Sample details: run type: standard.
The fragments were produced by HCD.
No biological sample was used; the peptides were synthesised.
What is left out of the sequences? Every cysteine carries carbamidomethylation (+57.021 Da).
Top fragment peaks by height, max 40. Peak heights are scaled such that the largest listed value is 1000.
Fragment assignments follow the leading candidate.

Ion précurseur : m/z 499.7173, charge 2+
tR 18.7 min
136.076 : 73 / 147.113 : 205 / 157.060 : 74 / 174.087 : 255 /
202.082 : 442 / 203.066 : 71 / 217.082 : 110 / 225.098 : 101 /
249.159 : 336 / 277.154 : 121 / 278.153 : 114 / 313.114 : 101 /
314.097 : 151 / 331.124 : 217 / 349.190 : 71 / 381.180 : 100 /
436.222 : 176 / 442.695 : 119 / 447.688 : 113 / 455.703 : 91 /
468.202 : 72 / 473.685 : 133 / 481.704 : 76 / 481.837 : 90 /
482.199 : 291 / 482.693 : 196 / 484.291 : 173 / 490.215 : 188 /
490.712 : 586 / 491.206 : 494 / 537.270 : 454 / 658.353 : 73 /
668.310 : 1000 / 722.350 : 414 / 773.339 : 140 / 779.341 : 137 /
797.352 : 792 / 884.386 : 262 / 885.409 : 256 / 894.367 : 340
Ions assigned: y1 +K 147.113 | y2 +M 278.153 | y3 +A 349.190 | y4 +S 436.222 | y5 +T 537.270 | y6 +M 668.310 | y7 +E 797.352 | y8 +S 884.386 | y8 2+ 442.695 | b2 +NS 202.082 | b3 +E 331.124 | y7-H2O 779.341 | b3-H2O 313.114 | b3-NH3 314.097 | a2 174.087 | p-H2O 2+ 490.712 | p-NH3 2+ 491.206 | int. SE 217.082
Sequence: NSEMTSAMK
Match confidence: near certain
Formula: C38H67N11O16S2 | Error: -0.8 ppm | Bond coverage: 8 of 8 | Order taken from the database: none